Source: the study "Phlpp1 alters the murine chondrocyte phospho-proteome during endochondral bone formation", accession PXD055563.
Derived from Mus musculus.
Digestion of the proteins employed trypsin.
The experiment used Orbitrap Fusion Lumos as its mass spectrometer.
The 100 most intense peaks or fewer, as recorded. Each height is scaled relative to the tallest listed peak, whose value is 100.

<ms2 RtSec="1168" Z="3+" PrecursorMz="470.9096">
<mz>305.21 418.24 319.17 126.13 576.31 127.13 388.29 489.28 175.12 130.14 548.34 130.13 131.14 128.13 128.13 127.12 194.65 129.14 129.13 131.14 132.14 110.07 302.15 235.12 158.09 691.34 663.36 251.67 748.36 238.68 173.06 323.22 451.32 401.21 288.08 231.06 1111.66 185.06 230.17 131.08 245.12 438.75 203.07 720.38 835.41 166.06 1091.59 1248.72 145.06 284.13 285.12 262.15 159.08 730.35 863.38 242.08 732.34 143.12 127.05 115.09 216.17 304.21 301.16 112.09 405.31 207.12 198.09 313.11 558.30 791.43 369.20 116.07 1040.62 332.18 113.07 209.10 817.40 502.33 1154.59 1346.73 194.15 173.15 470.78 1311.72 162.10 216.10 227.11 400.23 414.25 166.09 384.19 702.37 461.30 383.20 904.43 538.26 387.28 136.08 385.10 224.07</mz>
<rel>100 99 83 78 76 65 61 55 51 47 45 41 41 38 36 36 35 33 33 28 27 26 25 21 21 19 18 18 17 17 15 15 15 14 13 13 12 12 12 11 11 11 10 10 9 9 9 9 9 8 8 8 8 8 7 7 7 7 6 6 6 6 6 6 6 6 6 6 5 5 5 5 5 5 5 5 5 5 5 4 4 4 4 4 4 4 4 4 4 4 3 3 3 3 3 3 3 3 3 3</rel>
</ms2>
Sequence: K[TMTpro]DDGDSAVGSR (0.55); else [TMTpro]-KDDGDSAVGSR (0.45)
The peaks do not settle the modification site.
From protein: Enhancer of mRNA-decapping protein 4 (Edc4, Q3UJB9)
Interpreted peaks for the leading candidate: 175.12: y1 +R, 262.15: y2 +S, 319.17: y3 +G, 418.24: y4 +V, 489.28: y5 +A, 576.31: y6 +S, 691.34: y7 +D, 748.36: y8 +G, 863.38: y9 +D, 548.34: b2 +K[TMTpro]D, 663.36: b3 +D, 332.18: b3^2+, 720.38: b4 +G, 835.41: b5 +D, 158.09: y1-17, 245.12: y2-17, 301.16: y3-18, 302.15: y3-17, 400.23: y4-18, 401.21: y4-17, 558.30: y6-18, 730.35: y8-18, 702.37: b4-18, 817.40: b5-18, 904.43: b6-18, 538.26: b8-17^2+, 405.31: a1, 127.05: int GS-18, 131.08: int SA-28, 145.06: int GS, 159.08: int SA, 173.06: int DG, 185.06: int DS-18, 203.07: int DS, 231.06: int DD, 288.08: int DDG, 112.09: immonium R-17, 305.21: whole tag, 126.13: tag reporter, 127.12: tag reporter, 127.13: tag reporter, 128.13: tag reporter, 128.13: tag reporter, 129.13: tag reporter, 129.14: tag reporter, 130.13: tag reporter, 130.14: tag reporter, 131.14: tag reporter, 131.14: tag reporter, 132.14: tag reporter